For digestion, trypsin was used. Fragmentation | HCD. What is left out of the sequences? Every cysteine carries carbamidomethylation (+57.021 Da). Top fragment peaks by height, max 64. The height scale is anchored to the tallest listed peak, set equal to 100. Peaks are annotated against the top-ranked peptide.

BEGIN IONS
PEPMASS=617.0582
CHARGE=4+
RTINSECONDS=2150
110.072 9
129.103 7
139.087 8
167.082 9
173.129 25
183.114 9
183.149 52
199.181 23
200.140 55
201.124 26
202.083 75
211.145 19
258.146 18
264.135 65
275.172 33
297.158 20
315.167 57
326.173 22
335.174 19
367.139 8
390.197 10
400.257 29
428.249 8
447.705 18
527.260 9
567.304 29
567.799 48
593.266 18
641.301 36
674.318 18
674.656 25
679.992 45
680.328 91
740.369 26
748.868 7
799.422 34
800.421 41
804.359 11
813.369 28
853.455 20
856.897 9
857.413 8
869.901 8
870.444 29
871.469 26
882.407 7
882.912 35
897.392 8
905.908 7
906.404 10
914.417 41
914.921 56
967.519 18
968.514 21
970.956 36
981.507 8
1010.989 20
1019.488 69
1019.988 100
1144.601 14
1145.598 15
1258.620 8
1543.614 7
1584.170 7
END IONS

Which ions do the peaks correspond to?
H immonium at 110.072, y1-H2O+ at 129.103, a2+ at 173.129, b2-H2O+ at 183.114, b2+ at 201.124, y2-NH3+ at 258.146, y4++ at 264.135, y2+ at 275.172, b3-H2O+ at 297.158, b3+ at 315.167, internal PLD at 326.173, internal NHD at 367.139, y3+ at 390.197, a4+ at 400.257, b4+ at 428.249, y4+ at 527.260, y5+ at 641.301, y17+++ at 679.992, y17+++ isotope at 680.328, y6+ at 740.369, y12++ at 748.868, y7+ at 853.455, y14++ at 856.897, y15-NH3++ at 905.908, y15-NH3++ isotope at 906.404, y15++ at 914.417, y15++ isotope at 914.921, y16++ at 970.956, y8+ at 981.507, y17++ at 1019.488, y17++ isotope at 1019.988, y10+ at 1258.620

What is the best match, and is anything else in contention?
ISNIPLDSETHNYQIVNHDQK
Estimated confidence: 99%

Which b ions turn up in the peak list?
b2, b3 and b4.